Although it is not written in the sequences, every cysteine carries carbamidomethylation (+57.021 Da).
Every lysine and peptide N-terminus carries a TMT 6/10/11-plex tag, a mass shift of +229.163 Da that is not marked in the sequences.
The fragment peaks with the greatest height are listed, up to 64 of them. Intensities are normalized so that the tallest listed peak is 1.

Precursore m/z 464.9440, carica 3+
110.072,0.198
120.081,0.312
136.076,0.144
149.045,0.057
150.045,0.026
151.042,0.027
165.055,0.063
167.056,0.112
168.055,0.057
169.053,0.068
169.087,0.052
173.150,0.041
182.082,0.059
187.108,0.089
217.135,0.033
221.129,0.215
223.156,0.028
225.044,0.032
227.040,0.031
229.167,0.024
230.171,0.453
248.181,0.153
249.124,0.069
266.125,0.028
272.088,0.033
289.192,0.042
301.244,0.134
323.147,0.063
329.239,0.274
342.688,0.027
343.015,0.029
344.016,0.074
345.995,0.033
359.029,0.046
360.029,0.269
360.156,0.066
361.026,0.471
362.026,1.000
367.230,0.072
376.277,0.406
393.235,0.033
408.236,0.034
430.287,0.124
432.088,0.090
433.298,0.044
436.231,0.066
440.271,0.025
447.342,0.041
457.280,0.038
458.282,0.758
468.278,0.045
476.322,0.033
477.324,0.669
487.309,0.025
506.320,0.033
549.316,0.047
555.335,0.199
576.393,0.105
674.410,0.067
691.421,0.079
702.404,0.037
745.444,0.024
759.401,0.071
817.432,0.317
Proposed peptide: VQ[+0.9840]PFN[+0.9840]VTK [almost certain]
Elemental formula: C59[13C]8H107N11[15N]2O18 | Monoisotopic mass: 1391.8066 Da | Precursor mass error: +2.6 ppm | Explained intensity: 48% | Bond coverage: 7 of 7 | Protein's organism: Mus musculus
Ion assignments: b2 458.28 | y2 477.32 | intact tag 230.17 | y1 376.28 | b5 817.43 | immonium F 120.08 | b1 329.24 | b3 555.34 | a1 301.24 | a2 430.29 | y3 576.39 | y4 691.42 | a4 674.41 | internal PFN[+0.9840] 360.16 | y6++ 468.28 | b4 702.40 | b2-H2O 440.27

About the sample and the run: Material from Mus musculus was analysed. Experimental condition: strain: C57BL/6J; material: pancreatic islets.